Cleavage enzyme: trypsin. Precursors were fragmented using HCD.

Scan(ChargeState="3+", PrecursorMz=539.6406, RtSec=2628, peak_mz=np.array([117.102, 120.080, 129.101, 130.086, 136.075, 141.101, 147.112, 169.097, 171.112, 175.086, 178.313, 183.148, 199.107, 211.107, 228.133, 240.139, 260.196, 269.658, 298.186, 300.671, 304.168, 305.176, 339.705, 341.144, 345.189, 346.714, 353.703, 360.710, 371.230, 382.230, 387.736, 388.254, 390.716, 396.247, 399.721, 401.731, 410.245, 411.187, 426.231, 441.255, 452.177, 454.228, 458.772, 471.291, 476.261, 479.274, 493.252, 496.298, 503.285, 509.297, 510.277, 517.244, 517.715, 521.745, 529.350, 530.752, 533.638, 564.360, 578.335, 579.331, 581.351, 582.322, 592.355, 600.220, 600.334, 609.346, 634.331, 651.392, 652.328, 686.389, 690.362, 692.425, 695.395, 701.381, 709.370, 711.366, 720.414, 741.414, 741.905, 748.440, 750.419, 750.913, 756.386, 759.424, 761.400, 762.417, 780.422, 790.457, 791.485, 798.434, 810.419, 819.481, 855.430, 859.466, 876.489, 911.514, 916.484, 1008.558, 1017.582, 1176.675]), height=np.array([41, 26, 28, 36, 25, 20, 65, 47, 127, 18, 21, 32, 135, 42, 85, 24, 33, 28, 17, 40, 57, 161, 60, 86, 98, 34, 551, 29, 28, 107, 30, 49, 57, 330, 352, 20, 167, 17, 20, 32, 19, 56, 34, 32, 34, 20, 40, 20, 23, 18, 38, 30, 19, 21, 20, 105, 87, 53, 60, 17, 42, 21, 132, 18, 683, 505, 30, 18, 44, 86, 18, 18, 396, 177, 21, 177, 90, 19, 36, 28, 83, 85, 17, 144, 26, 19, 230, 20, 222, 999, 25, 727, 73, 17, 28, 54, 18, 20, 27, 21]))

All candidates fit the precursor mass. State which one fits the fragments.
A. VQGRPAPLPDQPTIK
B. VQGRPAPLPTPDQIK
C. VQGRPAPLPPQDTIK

It's B: VQGRPAPLPTPDQIK. Matched b and y ions: 19 for A, 23 for B and 19 for C.

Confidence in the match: 99%
Ion assignments:
147.112	y1+
260.196	y2+
388.254	y3+
503.285	y4+
600.334	y5+
300.671	y5++
701.381	y6+
798.434	y7+
399.721	y7++
911.514	y8+
695.395	y13++
759.424	y14++
228.133	b2+
441.255	b4+
269.658	b5++
609.346	b6+
305.176	b6++
353.703	b7++
819.481	b8+
410.245	b8++
458.772	b9++
1017.582	b10+
509.297	b10++
129.101	y1-H2O+
130.086	y1-NH3+
371.230	y3-NH3+
582.322	y5-H2O+
780.422	y7-H2O+
390.716	y7-H2O++
686.389	y13-H2O++
750.419	y14-H2O++
750.913	y14-NH3++
211.107	b2-NH3+
345.189	b7-NH3++
401.731	b8-NH3++
581.351	a6+
791.485	a8+
533.638	precursor-H2O+++
141.101	PA-CO internal
169.097	PA internal
171.112	PT-CO internal
199.107	PT internal
341.144	PDQ internal
411.187	PTPD internal
454.228	PDQI internal
652.328	PTPDQI internal